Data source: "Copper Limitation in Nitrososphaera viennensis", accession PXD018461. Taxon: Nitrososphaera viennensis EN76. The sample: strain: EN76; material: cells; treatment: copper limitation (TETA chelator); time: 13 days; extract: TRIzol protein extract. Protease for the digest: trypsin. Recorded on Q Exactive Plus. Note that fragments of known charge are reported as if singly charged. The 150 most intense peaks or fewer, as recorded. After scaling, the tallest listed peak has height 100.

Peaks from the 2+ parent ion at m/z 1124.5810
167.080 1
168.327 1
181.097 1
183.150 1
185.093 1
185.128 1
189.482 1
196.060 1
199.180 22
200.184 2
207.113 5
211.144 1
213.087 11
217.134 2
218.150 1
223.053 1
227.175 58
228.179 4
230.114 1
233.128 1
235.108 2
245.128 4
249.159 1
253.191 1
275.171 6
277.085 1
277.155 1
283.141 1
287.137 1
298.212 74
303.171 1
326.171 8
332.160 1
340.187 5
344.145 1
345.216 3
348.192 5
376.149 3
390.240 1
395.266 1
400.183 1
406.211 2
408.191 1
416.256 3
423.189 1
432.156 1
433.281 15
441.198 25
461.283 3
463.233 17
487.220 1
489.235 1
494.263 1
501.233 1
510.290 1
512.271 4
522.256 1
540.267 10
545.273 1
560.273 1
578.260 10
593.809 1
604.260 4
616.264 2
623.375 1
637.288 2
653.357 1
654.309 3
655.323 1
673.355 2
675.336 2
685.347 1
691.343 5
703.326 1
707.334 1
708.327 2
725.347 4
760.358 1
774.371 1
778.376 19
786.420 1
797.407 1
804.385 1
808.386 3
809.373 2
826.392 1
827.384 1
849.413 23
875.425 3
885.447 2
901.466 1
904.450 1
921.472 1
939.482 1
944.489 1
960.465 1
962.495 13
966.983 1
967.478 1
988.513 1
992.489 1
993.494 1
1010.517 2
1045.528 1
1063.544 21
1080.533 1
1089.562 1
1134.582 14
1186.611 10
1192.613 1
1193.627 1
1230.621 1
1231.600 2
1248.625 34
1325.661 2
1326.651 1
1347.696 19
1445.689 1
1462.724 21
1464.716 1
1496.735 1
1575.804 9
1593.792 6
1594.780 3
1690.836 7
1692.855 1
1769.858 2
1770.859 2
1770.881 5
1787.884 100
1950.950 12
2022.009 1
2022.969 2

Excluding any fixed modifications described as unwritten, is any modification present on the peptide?
No, there is none to report.

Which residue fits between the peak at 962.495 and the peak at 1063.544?
The spacing comes out at 101.049. That corresponds to threonine (T), residue mass 101.048.

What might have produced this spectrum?
ILAYPDLDVNATLASIDGMGAK (0.99)

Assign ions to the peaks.
1787.884 [y18] | 298.212 [b3] | 227.175 [b2] | 1248.625 [y13] | 441.198 [int PDLD] | 849.413 [y9] | 199.180 [a2] | 1063.544 [y11] | 1462.724 [y15] | 1347.696 [y14] | 778.376 [y8] | 463.233 [y5] | 1134.582 [y12] | 962.495 [y10] | 1950.950 [y19] | 213.087 [int PD] | 578.260 [y6] | 540.267 [int PDLDV] | 1575.804 [y16] | 326.171 [int PDL] | 1690.836 [y17] | 275.171 [y3] | 348.192 [int LAY] | 207.113 [int AY-28] | 691.343 [y7] | 228.179 [b2 iso1] | 654.309 [int PDLDVN] | 376.149 [int YPD] | 235.108 [int AY] | 1231.600 [y13-17] | 673.355 [b6] | 406.211 [y4] | 885.447 [y18-18^2] | 200.184 [a2 iso1] | 185.128 [int LA] | 185.093 [int PD-28] | 489.235 [int YPDL] | 344.145 [int DLD] | 1230.621 [y13-18] | 1445.689 [y15-17] | 901.466 [b8] | 218.150 [y2] | 287.137 [int NAT] | 400.183 [int DVNA] | 332.160 [int AYP] | 1045.528 [y11-18] | 944.489 [y10-18]

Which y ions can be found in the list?
y2, y3, y4, y5, y6, y7, y8, y9, y10, y11, y12, y13, y14, y15, y16, y17, y18 and y19.